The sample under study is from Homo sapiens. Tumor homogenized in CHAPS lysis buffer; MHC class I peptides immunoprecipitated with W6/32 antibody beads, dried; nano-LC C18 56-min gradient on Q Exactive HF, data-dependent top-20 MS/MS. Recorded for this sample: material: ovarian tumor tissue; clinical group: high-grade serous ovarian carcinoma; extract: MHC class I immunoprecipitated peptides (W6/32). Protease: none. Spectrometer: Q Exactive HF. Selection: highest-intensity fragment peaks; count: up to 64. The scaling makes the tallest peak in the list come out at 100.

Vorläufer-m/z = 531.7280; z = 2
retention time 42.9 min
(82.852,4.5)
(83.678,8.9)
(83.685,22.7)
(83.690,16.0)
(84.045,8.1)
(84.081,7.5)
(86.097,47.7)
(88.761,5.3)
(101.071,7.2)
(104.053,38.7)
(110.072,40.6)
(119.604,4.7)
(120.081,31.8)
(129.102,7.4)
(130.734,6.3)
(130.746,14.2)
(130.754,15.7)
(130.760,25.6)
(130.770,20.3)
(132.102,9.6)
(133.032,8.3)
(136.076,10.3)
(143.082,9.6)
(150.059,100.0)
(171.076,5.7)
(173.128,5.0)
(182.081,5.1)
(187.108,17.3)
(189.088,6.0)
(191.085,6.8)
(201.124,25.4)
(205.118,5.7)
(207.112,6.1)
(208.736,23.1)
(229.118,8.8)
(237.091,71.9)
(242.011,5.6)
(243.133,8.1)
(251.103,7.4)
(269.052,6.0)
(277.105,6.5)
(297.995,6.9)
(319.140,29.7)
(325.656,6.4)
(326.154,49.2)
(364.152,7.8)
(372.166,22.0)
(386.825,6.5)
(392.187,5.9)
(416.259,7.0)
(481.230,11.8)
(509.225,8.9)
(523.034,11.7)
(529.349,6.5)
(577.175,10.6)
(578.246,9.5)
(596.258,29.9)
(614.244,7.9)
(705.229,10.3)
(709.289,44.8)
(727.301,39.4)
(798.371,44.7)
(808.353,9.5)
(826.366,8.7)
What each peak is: 104.053 is immonium M, 110.072 is immonium H, 120.081 is immonium F, 150.059 is y1, 187.108 is int(VS), 207.112 is a2, 237.091 is y2, 364.152 is b6^2, 372.166 is b3, 481.230 is a4, 509.225 is b4, 578.246 is b5-H2O, 596.258 is b5, 709.289 is b6-H2O, 727.301 is b6, 798.371 is a7, 808.353 is b7-H2O, 826.366 is b7
Ranking: {"FSHHSMVSM": "99%"}
Mods: none; Molecular formula: C45H67N13O13S2; Error: -0.8 ppm; Explained intensity: 50%; Cleavages seen: 6 of 8; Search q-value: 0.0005; From protein: Ubiquitin-associated protein 2-like (UBAP2L, Q14157); Residues: 333-341; Species: Homo sapiens